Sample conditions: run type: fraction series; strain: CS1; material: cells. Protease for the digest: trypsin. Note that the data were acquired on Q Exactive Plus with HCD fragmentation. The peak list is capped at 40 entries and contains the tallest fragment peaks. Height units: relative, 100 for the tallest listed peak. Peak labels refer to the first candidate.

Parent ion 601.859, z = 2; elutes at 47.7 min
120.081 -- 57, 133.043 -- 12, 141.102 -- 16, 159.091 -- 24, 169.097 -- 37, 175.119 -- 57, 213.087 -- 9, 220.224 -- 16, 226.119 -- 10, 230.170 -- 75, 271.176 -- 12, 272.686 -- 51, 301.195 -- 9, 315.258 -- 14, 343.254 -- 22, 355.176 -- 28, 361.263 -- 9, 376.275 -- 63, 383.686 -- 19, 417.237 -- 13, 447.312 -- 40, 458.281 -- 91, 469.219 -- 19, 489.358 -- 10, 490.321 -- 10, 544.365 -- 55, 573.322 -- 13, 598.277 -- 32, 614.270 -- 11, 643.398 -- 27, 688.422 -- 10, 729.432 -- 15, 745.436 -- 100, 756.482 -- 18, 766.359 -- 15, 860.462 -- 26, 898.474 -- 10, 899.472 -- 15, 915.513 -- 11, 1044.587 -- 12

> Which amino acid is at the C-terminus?
Arginine, i.e. R.

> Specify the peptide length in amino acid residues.
Residues: 8.

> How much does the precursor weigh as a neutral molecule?
Taking the proton mass 1.00728 off the m/z and then multiplying by 2 gives 1201.703 Da.

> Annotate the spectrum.
159.091 [W immonium], 175.119 [y1], 230.170 [cleaved tag], 271.176 [y2-17], 315.258 [a1], 343.254 [b1], 458.281 [b2], 729.432 [b5], 745.436 [y6], 860.462 [y7], 915.513 [b6]

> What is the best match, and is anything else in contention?
[TMT6plex]-IN[Deamidated]GLTWLR
Conf.: 99%

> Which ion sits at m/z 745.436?
m/z 745.436 is due to y6, that is, the last 6 residues (GLTWLR), charge 1+.

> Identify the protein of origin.
Ribosomal protein uS12 methylthiotransferase RimO (rimO, A0A6P1ZP16), residues 245 to 252.

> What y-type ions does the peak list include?
y1, y6 and y7.

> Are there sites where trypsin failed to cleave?
Zero.